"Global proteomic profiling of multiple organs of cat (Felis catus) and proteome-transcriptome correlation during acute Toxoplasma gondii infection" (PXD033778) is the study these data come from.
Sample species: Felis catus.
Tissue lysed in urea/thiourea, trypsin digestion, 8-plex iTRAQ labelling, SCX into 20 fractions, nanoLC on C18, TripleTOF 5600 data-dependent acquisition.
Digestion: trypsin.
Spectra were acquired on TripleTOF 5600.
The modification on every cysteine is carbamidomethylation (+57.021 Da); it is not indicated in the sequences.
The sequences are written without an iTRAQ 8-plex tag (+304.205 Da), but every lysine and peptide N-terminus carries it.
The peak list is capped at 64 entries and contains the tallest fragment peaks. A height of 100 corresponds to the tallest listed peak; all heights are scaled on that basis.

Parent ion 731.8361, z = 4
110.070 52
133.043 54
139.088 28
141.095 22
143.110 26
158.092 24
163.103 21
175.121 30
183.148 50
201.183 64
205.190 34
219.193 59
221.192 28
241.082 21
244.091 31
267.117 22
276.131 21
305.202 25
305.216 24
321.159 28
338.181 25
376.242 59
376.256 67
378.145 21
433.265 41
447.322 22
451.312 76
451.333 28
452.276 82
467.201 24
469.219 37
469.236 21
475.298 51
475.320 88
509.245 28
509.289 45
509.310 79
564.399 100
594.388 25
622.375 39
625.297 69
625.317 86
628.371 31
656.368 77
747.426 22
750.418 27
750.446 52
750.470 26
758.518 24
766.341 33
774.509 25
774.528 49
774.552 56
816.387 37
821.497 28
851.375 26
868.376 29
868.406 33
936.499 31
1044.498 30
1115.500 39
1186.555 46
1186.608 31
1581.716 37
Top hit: FGFCPMAAHEEICTTNEGVMYR [confident]
Mods: only the fixed ones
Formula: C119[13C]7H190N33[15N]O38S4
Mass error: +2.9 ppm
Bond coverage: 12 of 21
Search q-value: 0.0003
From protein: Fibronectin (FN1, A0ABI7ZUC0)
Residues: 458-479
Annotation:
immonium H: 110.070
immonium C(cam): 133.043
y1-17: 158.092
y1: 175.121
y4-17(2+): 276.131
y2-17: 321.159
y2: 338.181
b1: 452.276
y3: 469.219
b2: 509.310
y5: 625.317
a3: 628.371
b3: 656.368
b4: 816.387
y7-17: 851.375
y7: 868.406
b6: 1044.498
b8: 1186.555
b11: 1581.716